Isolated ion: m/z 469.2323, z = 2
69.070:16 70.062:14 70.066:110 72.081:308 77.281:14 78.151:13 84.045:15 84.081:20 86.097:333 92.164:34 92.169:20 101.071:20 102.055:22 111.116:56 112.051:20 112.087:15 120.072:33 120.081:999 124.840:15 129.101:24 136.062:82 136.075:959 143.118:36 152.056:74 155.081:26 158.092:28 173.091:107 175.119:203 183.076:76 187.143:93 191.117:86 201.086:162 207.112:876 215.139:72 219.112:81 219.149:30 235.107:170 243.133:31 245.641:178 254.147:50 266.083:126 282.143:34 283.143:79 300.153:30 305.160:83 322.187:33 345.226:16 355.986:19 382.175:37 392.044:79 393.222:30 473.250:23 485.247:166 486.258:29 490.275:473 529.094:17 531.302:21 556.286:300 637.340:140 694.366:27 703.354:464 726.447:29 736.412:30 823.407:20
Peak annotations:
y1: 175.119
y2: 322.187
y3: 485.247
y4: 556.286
y5: 703.354
b2: 235.107
b3: 382.175
y1-NH3: 158.092
y2-NH3: 305.160
a2: 207.112
FA-CO internal: 191.117
FA internal: 219.112
imm(R-NH3): 112.087
imm(F): 120.081
imm(Y): 136.075
Sequence: AYFAYFR (0.98)
Mods: none; Chemical formula: C48H60N10O10; Calculated monoisotopic mass: 936.4494 Da; Intensity explained: 57%; Bonds covered: 5 of 6; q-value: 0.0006; From protein: Glyoxalase family protein (CCNA_00157, A0A0H3C5B2); Residues: 104-110; Species: Caulobacter vibrioides; Precursor neutral mass: 936.450 Da; Stretches of unproven order: A1-Y2

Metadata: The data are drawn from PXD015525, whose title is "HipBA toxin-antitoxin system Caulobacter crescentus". The sample derives from Caulobacter vibrioides NA1000. Experimental condition: strain: NA1000; material: cells; genotype: wild type; time: exponential phase; medium: PYE; extract: SCX fraction, IMAC phosphopeptide enrichment. enzyme=trypsin. Precursors were fragmented using HCD; instrument: Q Exactive.